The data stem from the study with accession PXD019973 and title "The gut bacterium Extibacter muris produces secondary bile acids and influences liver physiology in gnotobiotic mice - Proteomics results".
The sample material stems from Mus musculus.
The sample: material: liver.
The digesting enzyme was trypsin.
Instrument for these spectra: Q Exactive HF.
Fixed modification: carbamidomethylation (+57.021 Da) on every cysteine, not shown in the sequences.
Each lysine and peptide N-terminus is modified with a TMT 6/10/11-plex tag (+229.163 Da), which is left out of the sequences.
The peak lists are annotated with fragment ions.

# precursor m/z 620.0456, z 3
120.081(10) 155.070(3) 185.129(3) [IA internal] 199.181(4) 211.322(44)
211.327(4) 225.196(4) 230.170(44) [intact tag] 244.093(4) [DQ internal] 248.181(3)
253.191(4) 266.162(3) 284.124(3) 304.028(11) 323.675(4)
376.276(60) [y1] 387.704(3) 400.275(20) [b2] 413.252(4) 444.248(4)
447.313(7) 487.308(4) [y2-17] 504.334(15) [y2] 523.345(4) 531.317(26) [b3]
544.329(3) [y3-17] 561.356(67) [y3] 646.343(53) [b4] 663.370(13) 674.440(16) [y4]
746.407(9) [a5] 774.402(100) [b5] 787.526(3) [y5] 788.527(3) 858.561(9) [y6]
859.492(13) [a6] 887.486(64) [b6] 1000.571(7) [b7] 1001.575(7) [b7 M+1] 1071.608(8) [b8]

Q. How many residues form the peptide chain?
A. Its length is 13 residues.

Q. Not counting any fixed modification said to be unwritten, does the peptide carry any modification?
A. No, none.

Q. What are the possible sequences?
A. GIMDQLIALLGQK
Assignment confidence: 0.99